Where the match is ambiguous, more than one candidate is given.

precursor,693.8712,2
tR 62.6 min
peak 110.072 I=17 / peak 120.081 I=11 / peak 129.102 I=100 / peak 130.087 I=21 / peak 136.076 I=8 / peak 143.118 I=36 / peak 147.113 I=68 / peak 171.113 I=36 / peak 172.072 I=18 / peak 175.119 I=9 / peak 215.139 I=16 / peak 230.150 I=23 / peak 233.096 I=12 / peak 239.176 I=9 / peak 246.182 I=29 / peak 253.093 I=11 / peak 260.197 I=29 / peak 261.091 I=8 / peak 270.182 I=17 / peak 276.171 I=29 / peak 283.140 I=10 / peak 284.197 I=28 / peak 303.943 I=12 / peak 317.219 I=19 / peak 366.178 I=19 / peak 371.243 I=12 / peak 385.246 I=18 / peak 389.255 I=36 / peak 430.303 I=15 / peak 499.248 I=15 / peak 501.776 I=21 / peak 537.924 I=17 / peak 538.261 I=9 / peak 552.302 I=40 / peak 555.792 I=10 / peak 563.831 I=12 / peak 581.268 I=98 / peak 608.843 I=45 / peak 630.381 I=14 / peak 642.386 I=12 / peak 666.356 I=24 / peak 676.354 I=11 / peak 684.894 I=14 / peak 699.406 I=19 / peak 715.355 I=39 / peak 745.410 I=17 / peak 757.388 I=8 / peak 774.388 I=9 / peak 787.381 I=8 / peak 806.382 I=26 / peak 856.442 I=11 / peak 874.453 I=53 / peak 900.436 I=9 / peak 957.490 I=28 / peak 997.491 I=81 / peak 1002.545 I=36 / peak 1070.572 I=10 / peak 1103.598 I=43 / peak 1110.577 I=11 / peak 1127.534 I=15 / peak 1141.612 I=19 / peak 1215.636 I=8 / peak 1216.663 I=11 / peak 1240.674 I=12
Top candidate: MEGELKGPGIDIK
Reliability: 0.80
Next best: FKLPGQPPASMGR selected as M+1 (prob. 0.10)
Different peptides fit this precursor.
Observed mass: 1385.728 Da
Peak identities (first sequence): 147.113 y_1, 260.197 y_2, 642.386 y_6, 699.406 y_7, 563.831 y_11^2, 261.091 b_2, 1127.534 b_11, 129.102 y_1-H2O, 130.087 y_1-NH3, 233.096 a_2
Another precursor seems to contribute: GILTKEDAELAVK (2+, m/z 693.90): 171.113 b_2, 246.182 y_2, 284.197 b_3, 317.219 y_3, 385.246 b_4, 430.303 y_4, 630.381 y_6, 745.410 y_7, 874.453 y_8, 957.490 b_9, 1002.545 y_9, 1070.572 b_10, 1103.598 y_10, 1141.612 b_11, 1240.674 b_12

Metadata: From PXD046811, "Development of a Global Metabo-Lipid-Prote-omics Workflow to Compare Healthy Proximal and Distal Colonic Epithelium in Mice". The material is from Mus musculus. Sample details: genotype: wild type; health: healthy. Proteins were proteolysed with trypsin. Recorded with HCD fragmentation (instrument: Q Exactive HF-X).